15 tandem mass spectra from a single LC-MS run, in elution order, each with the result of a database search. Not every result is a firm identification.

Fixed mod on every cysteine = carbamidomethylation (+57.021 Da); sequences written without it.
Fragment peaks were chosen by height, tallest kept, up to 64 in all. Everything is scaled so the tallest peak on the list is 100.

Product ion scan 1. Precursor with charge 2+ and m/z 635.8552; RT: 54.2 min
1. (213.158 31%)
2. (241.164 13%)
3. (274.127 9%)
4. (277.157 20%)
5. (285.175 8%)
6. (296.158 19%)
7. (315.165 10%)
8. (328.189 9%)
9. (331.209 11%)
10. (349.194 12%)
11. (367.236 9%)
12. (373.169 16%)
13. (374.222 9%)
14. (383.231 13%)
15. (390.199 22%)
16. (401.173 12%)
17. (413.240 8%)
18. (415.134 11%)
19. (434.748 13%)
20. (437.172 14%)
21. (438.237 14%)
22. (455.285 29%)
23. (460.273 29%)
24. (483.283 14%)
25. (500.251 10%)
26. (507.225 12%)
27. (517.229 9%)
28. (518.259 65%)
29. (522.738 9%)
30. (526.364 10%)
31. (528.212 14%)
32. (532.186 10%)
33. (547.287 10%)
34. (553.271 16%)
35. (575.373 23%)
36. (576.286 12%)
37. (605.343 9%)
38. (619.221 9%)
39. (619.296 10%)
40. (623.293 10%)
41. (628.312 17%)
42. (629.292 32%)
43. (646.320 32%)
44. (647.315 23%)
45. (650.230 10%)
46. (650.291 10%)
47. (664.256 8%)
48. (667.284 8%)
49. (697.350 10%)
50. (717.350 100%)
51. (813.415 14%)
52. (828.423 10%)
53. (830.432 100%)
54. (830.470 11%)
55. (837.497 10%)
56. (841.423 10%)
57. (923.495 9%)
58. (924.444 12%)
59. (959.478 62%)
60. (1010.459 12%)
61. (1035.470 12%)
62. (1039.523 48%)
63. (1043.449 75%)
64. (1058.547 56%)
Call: VLVELAQQQDK - 0.99
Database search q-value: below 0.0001
Protein's organism: Schizosaccharomyces pombe
Measured neutral mass: 1269.696 Da
Interpreted peaks: b2 213.158 | y3-NH3 373.169 | y3 390.199 | internal-VELA 413.240 | internal-LVEL 455.285 | y4-H2O 500.251 | y4 518.259 | y5-H2O 628.312 | y5-NH3 629.292 | y5 646.320 | y6 717.350 | y7-NH3 813.415 | y7 830.432 | y8 959.478 | y9 1058.547

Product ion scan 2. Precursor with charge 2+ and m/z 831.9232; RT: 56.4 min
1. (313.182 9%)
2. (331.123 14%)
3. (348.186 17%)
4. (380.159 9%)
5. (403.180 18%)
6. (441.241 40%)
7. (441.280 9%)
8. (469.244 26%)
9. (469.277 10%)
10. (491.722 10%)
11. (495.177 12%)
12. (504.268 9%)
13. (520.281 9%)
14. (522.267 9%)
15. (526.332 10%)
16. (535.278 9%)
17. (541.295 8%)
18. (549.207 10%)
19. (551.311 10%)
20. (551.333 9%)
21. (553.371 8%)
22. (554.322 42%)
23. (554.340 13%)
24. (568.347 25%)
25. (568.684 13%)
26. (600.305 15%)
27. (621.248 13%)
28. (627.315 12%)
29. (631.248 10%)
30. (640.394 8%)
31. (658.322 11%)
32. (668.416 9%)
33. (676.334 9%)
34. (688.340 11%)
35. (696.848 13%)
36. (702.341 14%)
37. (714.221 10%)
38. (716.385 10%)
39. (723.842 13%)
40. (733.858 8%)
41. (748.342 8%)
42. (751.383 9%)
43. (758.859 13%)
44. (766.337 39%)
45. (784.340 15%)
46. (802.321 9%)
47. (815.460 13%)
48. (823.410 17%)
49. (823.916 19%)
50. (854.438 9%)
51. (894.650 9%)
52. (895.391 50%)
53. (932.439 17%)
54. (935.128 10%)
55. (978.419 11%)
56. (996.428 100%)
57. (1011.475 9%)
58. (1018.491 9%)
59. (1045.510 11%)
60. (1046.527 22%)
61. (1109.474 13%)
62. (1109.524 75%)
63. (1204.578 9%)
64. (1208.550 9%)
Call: VVNQLLTEM(ox)DGVNSK - 0.99
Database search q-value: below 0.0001
Protein's organism: Schizosaccharomyces pombe
Measured neutral mass: 1661.832 Da
Interpreted peaks: b3 313.182 | y3 348.186 | b4 441.241 | internal-NQLL 469.277 | y5 504.268 | a5 526.332 | b5 554.322 | y7-CH4SO 702.341 | y13-H2O²⁺ 723.842 | y7-H2O 748.342 | y7 766.337 | prec-NH3²⁺ 823.410 | prec-NH3²⁺ isotope 823.916 | y8 895.391 | y9-H2O 978.419 | y9 996.428 | y10-CH4SO 1045.510 | y10 1109.524 | y11-H2O 1204.578

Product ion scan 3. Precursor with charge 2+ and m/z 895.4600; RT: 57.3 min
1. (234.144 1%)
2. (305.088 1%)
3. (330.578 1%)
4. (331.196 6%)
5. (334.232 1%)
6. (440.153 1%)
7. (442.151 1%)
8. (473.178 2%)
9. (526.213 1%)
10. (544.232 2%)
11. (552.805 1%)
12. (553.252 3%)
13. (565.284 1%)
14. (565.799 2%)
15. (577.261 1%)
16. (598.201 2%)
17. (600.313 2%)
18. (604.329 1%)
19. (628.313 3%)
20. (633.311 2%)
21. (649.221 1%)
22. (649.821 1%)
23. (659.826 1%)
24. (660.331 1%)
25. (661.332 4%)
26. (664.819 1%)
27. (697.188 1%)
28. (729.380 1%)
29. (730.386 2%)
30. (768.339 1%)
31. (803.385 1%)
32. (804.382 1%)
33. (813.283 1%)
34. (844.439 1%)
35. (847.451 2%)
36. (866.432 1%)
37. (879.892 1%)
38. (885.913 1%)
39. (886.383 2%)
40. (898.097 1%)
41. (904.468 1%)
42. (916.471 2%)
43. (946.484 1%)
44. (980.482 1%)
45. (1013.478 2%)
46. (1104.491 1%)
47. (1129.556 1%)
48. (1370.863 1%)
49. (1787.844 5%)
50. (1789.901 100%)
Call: RGTLGGTCLNVGCIPSK - 0.90
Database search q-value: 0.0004
Protein's organism: Schizosaccharomyces pombe
Measured neutral mass: 1788.905 Da
Interpreted peaks: y2 234.144 | y3 331.196 | b11²⁺ 565.284 | y6 661.332 | b13-H2O²⁺ 664.819 | y14-H2O²⁺ 729.380 | b8 803.385 | b8 isotope 804.382 | b9 916.471 | b10-NH3 1013.478 | b11 1129.556 | prec 1789.901

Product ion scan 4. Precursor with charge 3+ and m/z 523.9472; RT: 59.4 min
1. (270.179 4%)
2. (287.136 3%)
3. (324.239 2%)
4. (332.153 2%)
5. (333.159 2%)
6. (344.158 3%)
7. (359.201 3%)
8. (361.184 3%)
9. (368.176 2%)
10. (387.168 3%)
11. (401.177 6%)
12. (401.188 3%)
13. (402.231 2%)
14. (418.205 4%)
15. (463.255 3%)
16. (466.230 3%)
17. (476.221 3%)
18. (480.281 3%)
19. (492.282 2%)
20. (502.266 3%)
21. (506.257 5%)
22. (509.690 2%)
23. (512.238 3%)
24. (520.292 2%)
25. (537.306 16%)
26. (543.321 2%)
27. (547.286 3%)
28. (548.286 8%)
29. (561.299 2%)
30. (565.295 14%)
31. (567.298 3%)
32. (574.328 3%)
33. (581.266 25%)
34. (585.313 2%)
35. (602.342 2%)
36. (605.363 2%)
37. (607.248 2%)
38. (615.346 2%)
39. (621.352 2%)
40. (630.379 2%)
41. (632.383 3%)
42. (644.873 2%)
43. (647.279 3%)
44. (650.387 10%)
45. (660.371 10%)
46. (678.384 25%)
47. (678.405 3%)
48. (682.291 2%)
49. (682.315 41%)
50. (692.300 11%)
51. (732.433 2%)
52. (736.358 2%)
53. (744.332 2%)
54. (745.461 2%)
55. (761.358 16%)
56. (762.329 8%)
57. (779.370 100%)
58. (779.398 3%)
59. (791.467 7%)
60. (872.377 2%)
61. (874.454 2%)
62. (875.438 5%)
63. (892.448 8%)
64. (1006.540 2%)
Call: SKYSVLLPTYNER - 0.99
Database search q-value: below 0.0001
Protein's organism: Schizosaccharomyces pombe
Measured neutral mass: 1568.820 Da
Interpreted peaks: y2-NH3 287.136 | b3-H2O 361.184 | y3-NH3 401.177 | y3 418.205 | internal-YSVL 463.255 | b4 466.230 | a5 537.306 | b5-H2O 547.286 | b5 565.295 | y4 581.266 | a6 650.387 | b6-H2O 660.371 | b6 678.384 | y5 682.315 | y6-H2O 761.358 | y6 779.370 | b7 791.467 | y7-H2O 874.454 | y7-NH3 875.438 | y7 892.448

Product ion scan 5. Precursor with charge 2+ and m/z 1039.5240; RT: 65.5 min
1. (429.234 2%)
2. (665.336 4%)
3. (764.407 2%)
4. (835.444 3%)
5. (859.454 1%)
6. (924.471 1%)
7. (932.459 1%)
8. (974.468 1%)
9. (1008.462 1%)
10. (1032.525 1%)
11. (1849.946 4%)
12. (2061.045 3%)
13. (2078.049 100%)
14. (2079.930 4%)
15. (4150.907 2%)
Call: LDSLQDKTDNLAVSAQGFR - 0.90
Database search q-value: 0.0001
Protein's organism: Schizosaccharomyces pombe
Measured neutral mass: 2077.033 Da
Interpreted peaks: b4 429.234 | y6 665.336 | y7 764.407 | y8 835.444 | y18-NH3²⁺ 974.468 | y17 1849.946 | prec 2078.049

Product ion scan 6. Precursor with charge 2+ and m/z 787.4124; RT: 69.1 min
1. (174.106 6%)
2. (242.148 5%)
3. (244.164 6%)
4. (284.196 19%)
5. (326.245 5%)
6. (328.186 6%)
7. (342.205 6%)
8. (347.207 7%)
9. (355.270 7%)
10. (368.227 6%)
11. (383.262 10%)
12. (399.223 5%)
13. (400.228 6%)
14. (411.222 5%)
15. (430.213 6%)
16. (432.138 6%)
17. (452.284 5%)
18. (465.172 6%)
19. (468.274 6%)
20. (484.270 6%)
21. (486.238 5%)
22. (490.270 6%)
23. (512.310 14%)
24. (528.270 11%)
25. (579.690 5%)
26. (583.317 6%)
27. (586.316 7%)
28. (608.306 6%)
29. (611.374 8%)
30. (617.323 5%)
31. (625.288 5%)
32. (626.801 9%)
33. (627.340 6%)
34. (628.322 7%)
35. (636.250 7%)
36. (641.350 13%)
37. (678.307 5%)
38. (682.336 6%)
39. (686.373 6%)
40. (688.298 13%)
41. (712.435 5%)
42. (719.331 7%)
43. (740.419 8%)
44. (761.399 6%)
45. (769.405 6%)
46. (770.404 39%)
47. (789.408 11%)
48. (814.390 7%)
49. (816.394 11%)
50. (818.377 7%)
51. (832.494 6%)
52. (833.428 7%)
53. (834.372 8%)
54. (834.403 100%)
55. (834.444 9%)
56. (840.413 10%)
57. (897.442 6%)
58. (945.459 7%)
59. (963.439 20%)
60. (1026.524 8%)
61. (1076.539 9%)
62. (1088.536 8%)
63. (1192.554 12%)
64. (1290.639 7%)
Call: AVLVDLEPGTM(ox)DAVK - 0.90
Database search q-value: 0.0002
Protein's organism: Schizosaccharomyces pombe
Measured neutral mass: 1572.810 Da
Interpreted peaks: b3 284.196 | internal-LVD 328.186 | a4 355.270 | b4 383.262 | b6 611.374 | y7-H2O 719.331 | b7 740.419 | y8-CH4SO 770.404 | y8-H2O 816.394 | y8 834.403 | y9 963.439 | y10 1076.539 | y12 1290.639

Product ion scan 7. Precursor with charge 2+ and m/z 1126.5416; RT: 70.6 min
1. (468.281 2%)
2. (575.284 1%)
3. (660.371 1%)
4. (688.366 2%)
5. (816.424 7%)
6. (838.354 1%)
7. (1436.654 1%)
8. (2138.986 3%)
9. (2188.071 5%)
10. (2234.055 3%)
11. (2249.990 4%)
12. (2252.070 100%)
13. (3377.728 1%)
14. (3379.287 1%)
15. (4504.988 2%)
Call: IPSAVGYQPTLATDMGAM(ox)QER - 0.45; else IPSAVGYQPTLATDM(ox)GAMQER - 0.45
Protein's organism: Schizosaccharomyces pombe
Measured neutral mass: 2251.069 Da
Interpreted peaks (best match): b5 468.281 | a7 660.371 | b7 688.366 | b8 816.424 | y7 838.354 | y13 1436.654 | y20 2138.986 | prec 2252.070

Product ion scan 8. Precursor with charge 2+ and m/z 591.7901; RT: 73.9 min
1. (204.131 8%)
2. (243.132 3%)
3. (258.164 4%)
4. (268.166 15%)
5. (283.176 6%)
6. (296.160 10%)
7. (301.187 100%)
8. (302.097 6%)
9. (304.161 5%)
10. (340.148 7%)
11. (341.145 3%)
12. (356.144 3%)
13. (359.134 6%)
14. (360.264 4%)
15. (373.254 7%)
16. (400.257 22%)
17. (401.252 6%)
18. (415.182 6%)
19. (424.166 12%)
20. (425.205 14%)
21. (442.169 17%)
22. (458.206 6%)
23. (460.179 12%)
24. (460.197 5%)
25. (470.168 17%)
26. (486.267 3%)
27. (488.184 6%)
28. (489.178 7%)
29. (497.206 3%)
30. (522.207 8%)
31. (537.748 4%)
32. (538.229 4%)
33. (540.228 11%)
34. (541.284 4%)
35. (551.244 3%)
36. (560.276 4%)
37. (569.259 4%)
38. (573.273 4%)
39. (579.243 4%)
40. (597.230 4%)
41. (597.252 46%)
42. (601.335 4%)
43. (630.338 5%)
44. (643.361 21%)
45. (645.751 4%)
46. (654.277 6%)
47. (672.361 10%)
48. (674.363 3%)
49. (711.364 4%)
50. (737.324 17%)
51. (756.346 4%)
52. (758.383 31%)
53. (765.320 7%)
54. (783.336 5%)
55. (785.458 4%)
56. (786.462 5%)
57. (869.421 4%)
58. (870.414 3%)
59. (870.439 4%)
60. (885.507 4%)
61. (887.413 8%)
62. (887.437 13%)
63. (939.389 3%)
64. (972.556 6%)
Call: (pyro)-QAIEDGWVPGK - 0.99
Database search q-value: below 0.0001
Protein's organism: Schizosaccharomyces pombe
Measured neutral mass: 1181.566 Da
Interpreted peaks: y2 204.131 | internal-IE 243.132 | a3 268.166 | y3-H2O 283.176 | b3 296.160 | y3 301.187 | internal-EDG 302.097 | internal-DGW 359.134 | y4 400.257 | internal-IEDG 415.182 | b4 425.205 | internal-DGWV 458.206 | b5 540.228 | a6 569.259 | b6-H2O 579.243 | b6 597.252 | y6 643.361 | y7 758.383 | b7-H2O 765.320 | b7 783.336 | y8-H2O 869.421 | y8-NH3 870.414 | y8 887.437

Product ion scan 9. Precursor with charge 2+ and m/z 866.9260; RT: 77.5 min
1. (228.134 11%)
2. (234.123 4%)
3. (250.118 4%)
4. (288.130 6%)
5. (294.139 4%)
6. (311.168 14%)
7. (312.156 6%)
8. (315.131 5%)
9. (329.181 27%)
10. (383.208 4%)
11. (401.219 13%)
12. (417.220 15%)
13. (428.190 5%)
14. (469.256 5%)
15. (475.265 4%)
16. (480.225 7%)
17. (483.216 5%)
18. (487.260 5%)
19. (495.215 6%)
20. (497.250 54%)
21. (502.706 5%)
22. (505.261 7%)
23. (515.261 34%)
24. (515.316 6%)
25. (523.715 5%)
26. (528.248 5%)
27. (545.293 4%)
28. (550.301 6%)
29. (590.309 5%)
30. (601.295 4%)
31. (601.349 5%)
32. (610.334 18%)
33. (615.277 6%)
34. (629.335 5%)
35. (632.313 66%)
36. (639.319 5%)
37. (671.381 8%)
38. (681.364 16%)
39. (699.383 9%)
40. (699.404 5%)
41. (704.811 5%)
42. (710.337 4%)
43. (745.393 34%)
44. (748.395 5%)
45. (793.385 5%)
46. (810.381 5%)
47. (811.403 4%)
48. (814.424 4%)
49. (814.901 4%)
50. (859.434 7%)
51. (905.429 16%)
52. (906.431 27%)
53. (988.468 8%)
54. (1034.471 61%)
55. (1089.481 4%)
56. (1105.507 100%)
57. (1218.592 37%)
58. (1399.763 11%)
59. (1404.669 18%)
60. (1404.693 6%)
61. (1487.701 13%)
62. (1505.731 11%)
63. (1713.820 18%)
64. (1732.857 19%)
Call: NLTWIAECISQNQR - 0.99
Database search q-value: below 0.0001
Protein's organism: Schizosaccharomyces pombe
Measured neutral mass: 1731.837 Da
Interpreted peaks: b2 228.134 | b3-H2O 311.168 | b3-NH3 312.156 | b3 329.181 | internal-LTW-H2O 383.208 | internal-LTW 401.219 | y3 417.220 | b4-H2O 497.250 | b4 515.261 | y4-NH3 528.248 | b5-H2O 610.334 | y5-NH3 615.277 | y5 632.313 | b6 699.383 | y6 745.393 | b7-NH3 811.403 | y7 905.429 | b8 988.468 | y8 1034.471 | y9 1105.507 | y10 1218.592 | y11 1404.669 | y12-H2O 1487.701 | y12 1505.731

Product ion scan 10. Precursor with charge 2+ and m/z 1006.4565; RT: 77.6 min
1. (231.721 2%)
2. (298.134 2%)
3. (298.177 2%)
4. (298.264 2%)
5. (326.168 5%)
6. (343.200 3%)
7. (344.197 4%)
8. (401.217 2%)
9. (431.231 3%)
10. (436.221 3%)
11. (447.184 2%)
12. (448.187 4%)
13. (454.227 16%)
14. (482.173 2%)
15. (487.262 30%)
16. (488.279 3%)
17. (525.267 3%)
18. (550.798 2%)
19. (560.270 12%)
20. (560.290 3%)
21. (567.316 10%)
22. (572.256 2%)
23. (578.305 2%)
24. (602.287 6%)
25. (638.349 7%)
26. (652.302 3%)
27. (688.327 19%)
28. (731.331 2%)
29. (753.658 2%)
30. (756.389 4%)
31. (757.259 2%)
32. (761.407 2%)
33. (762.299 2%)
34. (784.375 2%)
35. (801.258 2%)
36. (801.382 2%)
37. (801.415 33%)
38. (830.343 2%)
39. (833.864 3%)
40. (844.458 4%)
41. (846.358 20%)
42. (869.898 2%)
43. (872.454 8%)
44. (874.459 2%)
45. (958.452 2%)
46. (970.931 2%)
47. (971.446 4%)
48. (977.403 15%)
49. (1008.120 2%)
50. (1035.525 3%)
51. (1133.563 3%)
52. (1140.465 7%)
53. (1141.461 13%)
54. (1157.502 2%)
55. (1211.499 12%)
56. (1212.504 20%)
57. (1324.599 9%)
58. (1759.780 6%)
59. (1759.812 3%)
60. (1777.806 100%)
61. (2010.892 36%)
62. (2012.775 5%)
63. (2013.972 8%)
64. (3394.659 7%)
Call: AYPDLQIAYMDEDPQSR - 0.99
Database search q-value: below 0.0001
Protein's organism: Schizosaccharomyces pombe
Measured neutral mass: 2010.898 Da
Interpreted peaks: b4 447.184 | internal-PDLQ 454.227 | y4 487.262 | b5 560.270 | internal-PDLQI 567.316 | y5 602.287 | internal-PDLQIA 638.349 | b6 688.327 | y6 731.331 | b7-NH3 784.375 | b7 801.415 | a8 844.458 | y7 846.358 | b8 872.454 | y16²⁺ 970.931 | y8 977.403 | b9 1035.525 | y9 1140.465 | y10 1211.499 | y11 1324.599 | y15-H2O 1759.780 | y15 1777.806

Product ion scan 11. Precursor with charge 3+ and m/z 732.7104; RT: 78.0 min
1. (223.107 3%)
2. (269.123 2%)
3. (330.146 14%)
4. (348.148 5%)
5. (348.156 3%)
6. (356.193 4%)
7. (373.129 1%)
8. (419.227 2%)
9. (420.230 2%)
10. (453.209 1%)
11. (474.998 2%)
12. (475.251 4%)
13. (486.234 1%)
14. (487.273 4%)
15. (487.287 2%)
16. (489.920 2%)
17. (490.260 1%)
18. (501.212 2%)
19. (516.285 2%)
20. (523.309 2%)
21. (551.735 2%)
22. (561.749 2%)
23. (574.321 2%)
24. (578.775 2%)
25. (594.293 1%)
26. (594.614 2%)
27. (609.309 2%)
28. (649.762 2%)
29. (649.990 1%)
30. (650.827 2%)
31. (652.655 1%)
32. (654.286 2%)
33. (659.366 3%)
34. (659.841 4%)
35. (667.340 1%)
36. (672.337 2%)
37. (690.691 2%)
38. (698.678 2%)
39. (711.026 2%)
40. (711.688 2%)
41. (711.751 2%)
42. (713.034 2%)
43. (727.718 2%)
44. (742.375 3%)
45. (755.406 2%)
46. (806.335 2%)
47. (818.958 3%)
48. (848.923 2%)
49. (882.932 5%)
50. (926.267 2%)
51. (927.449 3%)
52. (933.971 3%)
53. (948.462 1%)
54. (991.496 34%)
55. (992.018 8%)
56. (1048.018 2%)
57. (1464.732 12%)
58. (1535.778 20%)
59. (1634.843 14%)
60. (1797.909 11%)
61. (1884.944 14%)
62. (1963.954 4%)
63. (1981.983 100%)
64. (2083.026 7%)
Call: ITPSYVAFTEDERLVGEAAK - 0.90
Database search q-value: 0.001
Protein's organism: Schizosaccharomyces pombe
Measured neutral mass: 2195.109 Da
Interpreted peaks: internal-PSY-H2O 330.146 | internal-PSY 348.156 | internal-VAFT 419.227 | y5 475.251 | y6 574.321 | y12-NH3²⁺ 650.827 | y17-H2O²⁺ 933.971 | y18²⁺ 991.496 | y13 1464.732 | y14 1535.778 | y15 1634.843 | y16 1797.909 | y17 1884.944 | y18-H2O 1963.954 | y18 1981.983 | y19 2083.026

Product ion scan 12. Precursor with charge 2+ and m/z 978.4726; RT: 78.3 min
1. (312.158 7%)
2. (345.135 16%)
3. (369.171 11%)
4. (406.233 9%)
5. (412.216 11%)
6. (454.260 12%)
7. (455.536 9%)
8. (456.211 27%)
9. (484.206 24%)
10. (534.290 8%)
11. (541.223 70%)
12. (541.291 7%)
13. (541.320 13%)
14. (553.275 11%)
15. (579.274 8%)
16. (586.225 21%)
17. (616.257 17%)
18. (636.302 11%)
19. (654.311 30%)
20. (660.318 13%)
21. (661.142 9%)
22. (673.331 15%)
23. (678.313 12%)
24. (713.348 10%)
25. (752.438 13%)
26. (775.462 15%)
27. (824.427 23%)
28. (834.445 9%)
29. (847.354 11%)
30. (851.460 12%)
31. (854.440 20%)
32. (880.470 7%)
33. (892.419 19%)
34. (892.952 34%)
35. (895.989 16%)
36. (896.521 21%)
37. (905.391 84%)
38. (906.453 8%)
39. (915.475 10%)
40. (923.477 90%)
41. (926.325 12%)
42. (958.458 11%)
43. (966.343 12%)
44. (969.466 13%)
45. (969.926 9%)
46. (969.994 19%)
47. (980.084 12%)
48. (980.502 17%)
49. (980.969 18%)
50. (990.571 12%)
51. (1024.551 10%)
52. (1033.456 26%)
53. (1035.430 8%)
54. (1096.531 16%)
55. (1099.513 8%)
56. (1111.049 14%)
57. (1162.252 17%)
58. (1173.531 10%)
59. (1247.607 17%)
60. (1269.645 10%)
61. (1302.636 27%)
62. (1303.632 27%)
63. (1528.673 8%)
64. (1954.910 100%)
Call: GDPDVGIGLVGAPACGDVMR - 0.90
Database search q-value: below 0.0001
Protein's organism: Schizosaccharomyces pombe
Measured neutral mass: 1954.931 Da
Interpreted peaks: internal-PDV 312.158 | a5 456.211 | b5 484.206 | b6 541.223 | b7-H2O 636.302 | b7 654.311 | b9 824.427 | y8 905.391 | b10 923.477 | prec-H2O²⁺ 969.466 | b11 980.502 | y10 1033.456 | y13 1302.636 | y13 isotope 1303.632

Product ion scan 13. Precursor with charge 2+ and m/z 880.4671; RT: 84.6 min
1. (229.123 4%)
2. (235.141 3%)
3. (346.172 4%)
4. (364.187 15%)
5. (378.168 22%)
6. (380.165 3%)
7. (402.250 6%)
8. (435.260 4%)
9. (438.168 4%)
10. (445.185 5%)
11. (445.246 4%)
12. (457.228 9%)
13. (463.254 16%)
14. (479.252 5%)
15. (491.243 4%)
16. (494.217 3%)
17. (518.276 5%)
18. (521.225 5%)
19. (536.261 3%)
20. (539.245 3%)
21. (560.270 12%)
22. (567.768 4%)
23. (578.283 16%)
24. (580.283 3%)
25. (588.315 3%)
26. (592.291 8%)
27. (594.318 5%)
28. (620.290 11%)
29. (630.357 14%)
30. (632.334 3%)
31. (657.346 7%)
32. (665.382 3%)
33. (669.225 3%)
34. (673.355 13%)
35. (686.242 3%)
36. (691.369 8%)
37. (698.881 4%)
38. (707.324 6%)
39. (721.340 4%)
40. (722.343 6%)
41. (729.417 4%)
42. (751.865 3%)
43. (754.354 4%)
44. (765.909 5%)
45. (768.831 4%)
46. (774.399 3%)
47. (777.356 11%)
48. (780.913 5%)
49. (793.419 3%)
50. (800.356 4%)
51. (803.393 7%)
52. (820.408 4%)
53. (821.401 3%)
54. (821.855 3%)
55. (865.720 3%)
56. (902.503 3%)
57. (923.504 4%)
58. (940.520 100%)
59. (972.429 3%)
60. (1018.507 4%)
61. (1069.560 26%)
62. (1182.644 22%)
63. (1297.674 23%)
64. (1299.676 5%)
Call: SIYVDLEPNVIDQVR - 0.99
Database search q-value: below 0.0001
Measured neutral mass: 1758.920 Da
Interpreted peaks: b3-H2O 346.172 | b3 364.187 | internal-YVD 378.168 | y3 402.250 | a4 435.260 | b4-H2O 445.246 | internal-VDLE 457.228 | b4 463.254 | b5-H2O 560.270 | b5 578.283 | y5 630.357 | b6-H2O 673.355 | b6 691.369 | y12²⁺ 698.881 | y6 729.417 | b7 820.408 | y8-NH3 923.504 | y8 940.520 | y9 1069.560 | y10 1182.644 | y11 1297.674

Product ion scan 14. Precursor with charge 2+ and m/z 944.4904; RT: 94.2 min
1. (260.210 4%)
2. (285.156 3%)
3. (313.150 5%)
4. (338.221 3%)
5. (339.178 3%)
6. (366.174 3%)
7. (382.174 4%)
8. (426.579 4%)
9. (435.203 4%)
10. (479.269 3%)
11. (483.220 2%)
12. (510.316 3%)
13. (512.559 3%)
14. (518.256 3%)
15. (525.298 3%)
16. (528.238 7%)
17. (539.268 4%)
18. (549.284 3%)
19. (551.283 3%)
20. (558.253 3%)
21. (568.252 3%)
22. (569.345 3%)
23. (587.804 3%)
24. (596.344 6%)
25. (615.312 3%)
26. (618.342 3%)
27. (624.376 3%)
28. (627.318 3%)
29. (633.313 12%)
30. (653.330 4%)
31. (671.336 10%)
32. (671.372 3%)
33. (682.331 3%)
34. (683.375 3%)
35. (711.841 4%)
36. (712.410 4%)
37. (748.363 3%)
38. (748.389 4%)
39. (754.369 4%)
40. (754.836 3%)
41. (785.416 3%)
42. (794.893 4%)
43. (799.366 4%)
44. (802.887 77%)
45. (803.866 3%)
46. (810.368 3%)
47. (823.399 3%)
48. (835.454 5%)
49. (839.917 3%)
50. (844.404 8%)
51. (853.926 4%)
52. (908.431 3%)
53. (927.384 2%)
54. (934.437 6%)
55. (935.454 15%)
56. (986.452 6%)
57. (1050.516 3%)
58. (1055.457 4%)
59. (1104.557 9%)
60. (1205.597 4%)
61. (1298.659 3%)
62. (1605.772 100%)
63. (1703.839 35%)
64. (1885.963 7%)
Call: AIVPSGASTGIWEALEMR - 0.99
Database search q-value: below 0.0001
Protein's organism: Schizosaccharomyces pombe
Measured neutral mass: 1886.966 Da
Interpreted peaks: internal-PSGA 313.150 | y3 435.203 | b6 525.298 | b7 596.344 | y12²⁺ 682.331 | b8 683.375 | y6 748.363 | y14²⁺ 754.369 | y15²⁺ 802.887 | y7 934.437 | y9 1104.557 | y10 1205.597 | y16 1703.839

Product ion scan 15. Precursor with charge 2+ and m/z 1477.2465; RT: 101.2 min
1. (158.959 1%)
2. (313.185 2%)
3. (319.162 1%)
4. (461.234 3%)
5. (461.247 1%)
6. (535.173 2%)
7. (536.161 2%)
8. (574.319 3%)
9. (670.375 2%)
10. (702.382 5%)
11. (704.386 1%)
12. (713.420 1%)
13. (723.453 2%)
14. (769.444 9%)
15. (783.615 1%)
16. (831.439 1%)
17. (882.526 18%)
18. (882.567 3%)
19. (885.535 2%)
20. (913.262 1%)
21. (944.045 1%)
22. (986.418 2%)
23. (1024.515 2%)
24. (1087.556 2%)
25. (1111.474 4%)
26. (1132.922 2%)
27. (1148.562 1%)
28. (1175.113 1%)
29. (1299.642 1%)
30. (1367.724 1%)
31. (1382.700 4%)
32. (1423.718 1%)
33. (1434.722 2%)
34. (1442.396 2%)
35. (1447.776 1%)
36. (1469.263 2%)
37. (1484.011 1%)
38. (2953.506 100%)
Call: VGLGLSLELPGSDEMIQQQQQQLAAQTA - 0.90
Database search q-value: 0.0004
Protein's organism: Schizosaccharomyces pombe
Measured neutral mass: 2952.478 Da
Interpreted peaks: internal-QLA 313.185 | y3 319.162 | y5 461.234 | y6 574.319 | y7 702.382 | b8 769.444 | b9 882.526 | b14 1367.724 | prec 2953.506

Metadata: Biological source: Schizosaccharomyces pombe 927. The study identifies translational activators (Cbp7, Cbp8) and partners controlling Cytb and Cox1 synthesis in fission yeast mitochondria. cMyc-tagged Cbp7, Mrh5 and Ppr4 were immunoprecipitated from mitochondrial extracts, with an untagged wild type as control, and co-purifying proteins were identified by LC-MS/MS. Proteins were proteolysed with trypsin. The spectra were recorded on timsTOF Pro.